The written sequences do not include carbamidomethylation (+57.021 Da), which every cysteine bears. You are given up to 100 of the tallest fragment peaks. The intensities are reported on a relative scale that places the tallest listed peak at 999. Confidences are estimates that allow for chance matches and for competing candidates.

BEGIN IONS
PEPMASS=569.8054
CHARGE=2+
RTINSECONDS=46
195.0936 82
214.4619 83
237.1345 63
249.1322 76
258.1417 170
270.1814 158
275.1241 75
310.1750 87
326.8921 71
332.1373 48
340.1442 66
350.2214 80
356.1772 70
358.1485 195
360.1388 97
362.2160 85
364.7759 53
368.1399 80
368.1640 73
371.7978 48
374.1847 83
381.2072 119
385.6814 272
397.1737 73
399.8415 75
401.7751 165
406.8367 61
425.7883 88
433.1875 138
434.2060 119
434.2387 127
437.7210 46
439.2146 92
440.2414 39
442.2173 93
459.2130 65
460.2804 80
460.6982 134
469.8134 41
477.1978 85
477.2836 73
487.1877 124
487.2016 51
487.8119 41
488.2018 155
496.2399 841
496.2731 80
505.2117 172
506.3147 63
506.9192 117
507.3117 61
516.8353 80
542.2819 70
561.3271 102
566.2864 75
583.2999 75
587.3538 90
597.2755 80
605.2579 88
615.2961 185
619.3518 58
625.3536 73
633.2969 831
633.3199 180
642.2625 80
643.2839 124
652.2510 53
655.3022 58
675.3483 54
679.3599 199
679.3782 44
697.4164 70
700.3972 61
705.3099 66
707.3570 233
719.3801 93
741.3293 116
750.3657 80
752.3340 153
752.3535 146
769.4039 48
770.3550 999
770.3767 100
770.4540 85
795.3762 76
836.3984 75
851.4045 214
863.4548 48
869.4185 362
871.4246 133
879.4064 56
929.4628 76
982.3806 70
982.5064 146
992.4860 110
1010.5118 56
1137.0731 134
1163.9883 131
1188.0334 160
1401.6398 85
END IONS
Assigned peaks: 439.2146 y3 +YEK; 496.2399 y4 +G; 633.2969 y5 +H; 770.3550 y6 +H; 385.6814 y6²⁺; 869.4185 y7 +V; 982.5064 y8 +I; 270.1814 b3 +GVI; 506.3147 b5 +VH; 700.3972 b7 +HG; 863.4548 b8 +Y; 992.4860 b9 +E; 258.1417 y2-H2O; 615.2961 y5-H2O; 752.3535 y6-H2O; 851.4045 y7-H2O; 625.3536 b6-H2O; 358.1485 internal HGY
Candidate sequences:
* GVIVHHGYEK | 0.99
Mods: none | Chemical formula: C52H79N15O14 | Theoretical neutral mass: 1137.5931 Da | Share of listed intensity explained: 40% | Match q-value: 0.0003 | Order not shown by the fragments: G1-V2

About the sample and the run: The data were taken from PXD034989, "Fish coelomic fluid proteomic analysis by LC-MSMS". Proteins were proteolysed with trypsin. Acquisition instrument: timsTOF Pro.